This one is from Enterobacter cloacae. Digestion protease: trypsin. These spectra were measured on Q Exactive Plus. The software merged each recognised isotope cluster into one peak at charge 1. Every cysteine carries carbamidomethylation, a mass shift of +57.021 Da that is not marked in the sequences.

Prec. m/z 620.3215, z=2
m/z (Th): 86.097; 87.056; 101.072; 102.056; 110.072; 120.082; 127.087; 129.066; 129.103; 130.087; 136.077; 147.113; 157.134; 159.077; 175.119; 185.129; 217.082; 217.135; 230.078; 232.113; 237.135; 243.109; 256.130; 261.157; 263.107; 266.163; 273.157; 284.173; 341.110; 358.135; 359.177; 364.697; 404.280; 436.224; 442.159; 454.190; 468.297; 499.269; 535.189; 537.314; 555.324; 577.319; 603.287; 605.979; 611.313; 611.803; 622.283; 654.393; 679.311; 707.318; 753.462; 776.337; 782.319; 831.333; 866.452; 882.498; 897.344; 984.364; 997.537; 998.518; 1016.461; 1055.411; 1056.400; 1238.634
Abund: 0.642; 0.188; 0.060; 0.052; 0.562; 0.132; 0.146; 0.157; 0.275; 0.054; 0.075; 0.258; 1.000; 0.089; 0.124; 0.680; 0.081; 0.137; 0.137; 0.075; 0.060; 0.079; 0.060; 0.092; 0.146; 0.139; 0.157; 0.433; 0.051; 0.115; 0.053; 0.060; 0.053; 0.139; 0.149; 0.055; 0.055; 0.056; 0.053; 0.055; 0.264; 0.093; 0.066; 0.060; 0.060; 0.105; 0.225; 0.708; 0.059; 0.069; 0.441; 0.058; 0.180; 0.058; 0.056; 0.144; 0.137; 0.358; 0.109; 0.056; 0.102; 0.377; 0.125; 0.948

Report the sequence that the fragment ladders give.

For the precursor at m/z 620.3215 in charge state 2+, the neutral mass is 1238.628 Da.

y-ion ladder, read starting at the C-terminus, from H2O plus a proton (19.018):
y1 147.113: +128.095 = K
y2 284.173: +137.060 = H
y4 468.297: +184.124 = perhaps A + L/I (order unknown)
y5 555.324: +87.027 = S
y6 654.393: +99.069 = V
y7 753.462: +99.069 = V
y8 882.498: +129.036 = E
y9 997.537: +115.039 = D
What is left from the last y ion to MH+: 242.10 = perhaps N + Q (order unknown)

b fragments, read from the N-terminus, starting with one proton (1.007):
b ion 129.066: +128.059 = perhaps Q, or A + G (order unknown)
b ion 243.109: +114.043 = N
b ion 358.135: +115.026 = D

Result: [gap 128.059]NDEVVS[gap 184.124]HK, incomplete where a mass is shown.

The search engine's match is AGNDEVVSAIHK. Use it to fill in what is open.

AG accounts for the 128.059 gap (calc. 128.059).
AI accounts for the 184.124 gap (calc. 184.121).
Whole peptide: calculated 1238.626 Da, measured 1238.628.

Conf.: firm, 99%
Ions assigned:
y1 +K	147.113
y2 +H	284.173
y4 +AI	468.297
y5 +S	555.324
y6 +V	654.393
y7 +V	753.462
y8 +E	882.498
y9 +D	997.537
y9(2+)	499.269
b2 +AG	129.066
b3 +N	243.109
b4 +D	358.135
y1-H2O	129.103
y1-NH3	130.087
y2-H2O	266.163
y5-H2O	537.314
b4-NH3	341.110
a2	101.072
precursor-H2O(2+)	611.313
precursor-NH3(2+)	611.803
immonium L/I	86.097
immonium N	87.056
immonium E	102.056
immonium H	110.072